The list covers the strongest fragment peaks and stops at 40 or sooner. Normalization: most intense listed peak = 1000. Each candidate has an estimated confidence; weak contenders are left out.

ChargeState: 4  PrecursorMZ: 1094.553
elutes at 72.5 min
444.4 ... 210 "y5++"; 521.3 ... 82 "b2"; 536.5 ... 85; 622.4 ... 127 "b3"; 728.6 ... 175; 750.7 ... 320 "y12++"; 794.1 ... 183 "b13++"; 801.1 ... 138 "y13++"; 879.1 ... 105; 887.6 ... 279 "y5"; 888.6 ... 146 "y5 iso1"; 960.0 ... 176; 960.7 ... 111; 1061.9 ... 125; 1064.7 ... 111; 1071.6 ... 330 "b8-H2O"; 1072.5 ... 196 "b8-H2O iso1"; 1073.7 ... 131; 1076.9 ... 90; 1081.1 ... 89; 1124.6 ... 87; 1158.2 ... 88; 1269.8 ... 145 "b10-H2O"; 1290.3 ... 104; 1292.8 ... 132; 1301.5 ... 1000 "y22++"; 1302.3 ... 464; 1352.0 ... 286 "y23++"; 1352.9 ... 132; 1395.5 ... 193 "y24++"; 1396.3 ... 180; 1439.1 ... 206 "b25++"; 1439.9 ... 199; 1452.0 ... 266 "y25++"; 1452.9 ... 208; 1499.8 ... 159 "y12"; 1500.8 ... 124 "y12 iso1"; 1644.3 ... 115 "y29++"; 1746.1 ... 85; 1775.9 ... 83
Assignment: [TMTpro]-TDTPPSSVPTSVISTPSTEEIQSETPGDAQGSPPELK[TMTpro] (strong)
Chemical formula: C175[13C]14H306N42[15N]4O71
Calculated monoisotopic mass: 4374.2099 Da
Bonds covered: 10 of 36
Protein: Chromatin assembly factor 1 subunit B (CHAF1B, Q13112)
Precursor neutral mass: 4374.183 Da
Residues the ladder does not order: T1-D2, P4-V8, P9-V12, P16-E24, P26-S32, P33-K37

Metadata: Organism of origin: Homo sapiens. The sample: strain: HEK293T; material: cultured cells; extract: AHA-labelled newly synthesized proteins, streptavidin enrichment. The peptides come from proteins digested with trypsin. Fragment spectra were generated by CID and measured on Orbitrap Fusion Lumos. Fragment m/z values are accurate only to about 0.5.